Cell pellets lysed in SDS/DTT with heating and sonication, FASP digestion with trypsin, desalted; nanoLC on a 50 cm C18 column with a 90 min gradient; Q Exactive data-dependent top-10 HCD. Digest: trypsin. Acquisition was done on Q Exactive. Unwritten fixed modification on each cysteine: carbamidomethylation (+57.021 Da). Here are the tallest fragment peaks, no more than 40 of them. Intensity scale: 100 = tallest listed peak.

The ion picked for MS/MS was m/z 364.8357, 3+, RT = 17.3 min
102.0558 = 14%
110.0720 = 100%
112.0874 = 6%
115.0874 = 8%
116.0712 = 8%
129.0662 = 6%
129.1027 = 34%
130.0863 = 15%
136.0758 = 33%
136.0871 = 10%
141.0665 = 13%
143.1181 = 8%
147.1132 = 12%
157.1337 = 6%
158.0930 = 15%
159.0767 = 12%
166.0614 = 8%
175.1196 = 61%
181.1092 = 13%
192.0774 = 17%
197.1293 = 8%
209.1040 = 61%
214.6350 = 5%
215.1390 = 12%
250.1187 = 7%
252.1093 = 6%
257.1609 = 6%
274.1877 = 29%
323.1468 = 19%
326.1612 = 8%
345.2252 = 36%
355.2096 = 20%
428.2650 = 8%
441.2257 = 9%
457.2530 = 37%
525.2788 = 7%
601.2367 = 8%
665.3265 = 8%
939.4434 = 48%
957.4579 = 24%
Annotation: 175.1196 y1 +R | 274.1877 y2 +V | 345.2252 y3 +A | 209.1040 b2 +AH | 323.1468 b3 +N | 601.2367 b5 +YD | 158.0930 y1-NH3 | 257.1609 y2-NH3 | 428.2650 y4-CH4SO | 957.4579 y8-CH4SO | 181.1092 a2 | 252.1093 internal HN | 110.0720 imm H | 112.0874 imm R-NH3 | 136.0758 imm Y
Best hit: AHNYDM[Oxidation]AVR
Assignment confidence: 0.99
Runners-up: none
Formula: C45H69N15O15S
Share of listed intensity explained: 56%
Cleavages seen: 6 of 8
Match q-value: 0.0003
From protein: Ion-translocating oxidoreductase complex subunit C (rnfC, A0A0B7GX01)
Protein positions: 399-407
Neutral mass: 1091.485 Da
Residues the ladder does not order: A1-H2, Y4-D5